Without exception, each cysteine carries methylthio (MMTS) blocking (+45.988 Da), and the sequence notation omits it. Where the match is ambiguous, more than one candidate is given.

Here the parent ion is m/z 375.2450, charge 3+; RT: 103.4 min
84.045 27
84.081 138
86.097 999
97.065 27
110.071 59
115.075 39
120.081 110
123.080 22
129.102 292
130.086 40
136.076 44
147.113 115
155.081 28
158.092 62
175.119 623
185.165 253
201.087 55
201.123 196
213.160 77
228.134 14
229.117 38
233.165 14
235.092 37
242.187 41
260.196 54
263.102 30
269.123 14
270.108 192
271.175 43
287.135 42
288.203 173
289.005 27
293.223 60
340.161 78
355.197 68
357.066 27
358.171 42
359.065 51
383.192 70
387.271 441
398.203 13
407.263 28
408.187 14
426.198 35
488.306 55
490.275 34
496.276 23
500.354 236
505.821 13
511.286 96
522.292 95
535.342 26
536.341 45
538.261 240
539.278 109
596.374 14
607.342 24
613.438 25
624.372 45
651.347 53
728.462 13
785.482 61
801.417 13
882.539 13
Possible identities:
- IKPGDILVIR, confident, 99%
Mods: none | Molecular formula: C52H94N14O13 | Mass error: +0.6 ppm | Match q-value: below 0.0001 | Protein match: Myosin tail region-interacting protein MTI1 (BBC1, P47068) | Residues: 1070-1079 | Organism: Saccharomyces cerevisiae | Order not fixed by the main ion series: none
Matched peaks: y1 175.119, y2 288.203, y3 387.271, y4 500.354, y5 613.438, y6 728.462, y7 785.482, y8 882.539, y9++ 505.821, b2 242.187, b5 511.286, b6 624.372, y1-NH3 158.092, y2-NH3 271.175, b6-NH3 607.342, a6 596.374, int(PG) 155.081, int(LV-CO) 185.165, int(DI-CO) 201.123, int(LV) 213.160, int(DI) 229.117, int(PGD) 270.108, int(PGDI) 383.192, int(KPGD) 398.203, int(PGDIL) 496.276, imm K-NH3 84.081, imm L/I 86.097

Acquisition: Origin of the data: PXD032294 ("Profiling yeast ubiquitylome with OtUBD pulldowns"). This sample is of Saccharomyces cerevisiae origin. The digest was prepared with trypsin. Acquisition was done on Q Exactive.